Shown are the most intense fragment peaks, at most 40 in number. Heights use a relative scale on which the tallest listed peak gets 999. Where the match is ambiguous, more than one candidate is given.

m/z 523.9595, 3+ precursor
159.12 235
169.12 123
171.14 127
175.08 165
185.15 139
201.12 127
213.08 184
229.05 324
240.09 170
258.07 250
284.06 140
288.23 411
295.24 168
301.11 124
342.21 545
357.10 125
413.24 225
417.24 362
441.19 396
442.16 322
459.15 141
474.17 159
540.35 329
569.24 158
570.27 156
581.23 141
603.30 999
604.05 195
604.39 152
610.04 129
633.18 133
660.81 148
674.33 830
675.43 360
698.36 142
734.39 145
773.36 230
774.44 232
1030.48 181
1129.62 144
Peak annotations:
y1	175.08
y2	288.23
y3	417.24
y4	603.30
y5	674.33
y6	773.36
y8	1030.48
y9	1129.62
b2	229.05
b3	342.21
b4	441.19
b5	540.35
b12^2	698.36
a2	201.12
a4	413.24
imm W	159.12
y5 iso1	675.43
Likeliest peptide: VELVVEQVAWELR
Reliability: 0.99
Chemical formula: C72H116N18O21 | Cleavages seen: 10 of 12 | Precursor neutral mass: 1568.857 Da | Order taken from the database: V1-E2, E6-Q7

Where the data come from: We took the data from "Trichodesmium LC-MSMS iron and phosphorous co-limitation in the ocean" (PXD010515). Species: Trichodesmium erythraeum IMS101. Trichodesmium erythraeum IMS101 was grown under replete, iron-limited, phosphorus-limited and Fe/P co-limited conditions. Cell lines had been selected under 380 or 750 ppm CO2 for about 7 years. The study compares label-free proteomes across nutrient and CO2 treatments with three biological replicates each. The sample: strain: IMS101. Digestion of the proteins employed trypsin. Note that the instrument was Orbitrap Fusion. The fragment scans are low resolution (about ±0.5 m/z).